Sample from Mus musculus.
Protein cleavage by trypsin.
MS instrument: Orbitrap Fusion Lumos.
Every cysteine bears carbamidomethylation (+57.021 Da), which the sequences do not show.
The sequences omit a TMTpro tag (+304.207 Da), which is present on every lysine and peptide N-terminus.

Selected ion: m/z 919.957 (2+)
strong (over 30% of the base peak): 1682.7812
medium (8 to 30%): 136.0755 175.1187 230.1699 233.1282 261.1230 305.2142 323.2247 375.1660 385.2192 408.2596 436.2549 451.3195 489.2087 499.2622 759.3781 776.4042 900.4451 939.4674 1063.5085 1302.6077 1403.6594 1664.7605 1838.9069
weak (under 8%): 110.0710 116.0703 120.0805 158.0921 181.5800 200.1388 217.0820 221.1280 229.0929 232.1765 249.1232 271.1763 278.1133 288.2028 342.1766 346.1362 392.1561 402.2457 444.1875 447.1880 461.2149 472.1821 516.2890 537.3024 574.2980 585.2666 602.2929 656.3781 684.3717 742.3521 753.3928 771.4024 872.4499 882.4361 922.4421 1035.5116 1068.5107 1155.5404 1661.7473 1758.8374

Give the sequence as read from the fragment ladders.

The precursor has m/z 919.957 and charge 2+, which gives a neutral mass of 1837.899 Da.

We read the y series from the C-terminus, starting from water plus a proton (19.018):
y1 175.1187: +156.1009 = R
y2 288.2028: +113.0841 = L/I
y3 402.2457: +114.0429 = N
y4 516.2890: +114.0433 = N
y6 776.4042: +260.1152 = maybe L/I + M(+15.99), or P + Y; order not shown
y7 939.4674: +163.0632 = Y
y8 1068.5107: +129.0433 = E
y9 1155.5404: +87.0297 = S
y10 1302.6077: +147.0673 = F
y11 1403.6594: +101.0517 = T
Step from the last y ion to MH+: 435.25 = M with the terminal +304.21

From a start of one proton (1.007), the b ions read from the N-terminal end:
b1 436.2549: +435.2476 = M with the terminal +304.21
b2 537.3024: +101.0475 = T
b3 684.3717: +147.0693 = F
b4 771.4024: +87.0307 = S
b5 900.4451: +129.0427 = E
b6 1063.5085: +163.0634 = Y

Putting the steps together: MTFSEY{260.1152}NNLR. This is not a full sequence. Mass does not tell L from I, so L stands for either.

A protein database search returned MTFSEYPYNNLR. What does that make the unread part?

Gap 260.1152 -> PY (260.116)
Peptide mass: 1837.899 Da (calculated).

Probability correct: 99%
Identified fragments:
120.0805: Imm-F
136.0755: Imm-Y
158.0921: y1-NH3
175.1187: y1
217.0820: int. SE
221.1280: int. TF-CO
229.0929: int. NN
233.1282: int. YP-CO
249.1232: int. TF
261.1230: int. YP
271.1763: y2-NH3
278.1133: int. YN
288.2028: y2
305.2142: whole tag
342.1766: int. NNL
375.1660: int. PYN
385.2192: y3-NH3
392.1561: int. YNN
402.2457: y3
408.2596: a1
436.2549: b1
489.2087: int. PYNN
499.2622: y4-NH3
516.2890: y4
537.3024: b2
602.2929: int. PYNNL
656.3781: a3
684.3717: b3
753.3928: b4-H2O
759.3781: y6-NH3
771.4024: b4
776.4042: y6
872.4499: a5
882.4361: b5-H2O
900.4451: b5
922.4421: y7-NH3
939.4674: y7
1035.5116: a6
1063.5085: b6
1068.5107: y8
1155.5404: y9
1302.6077: y10
1403.6594: y11
1838.9069: prec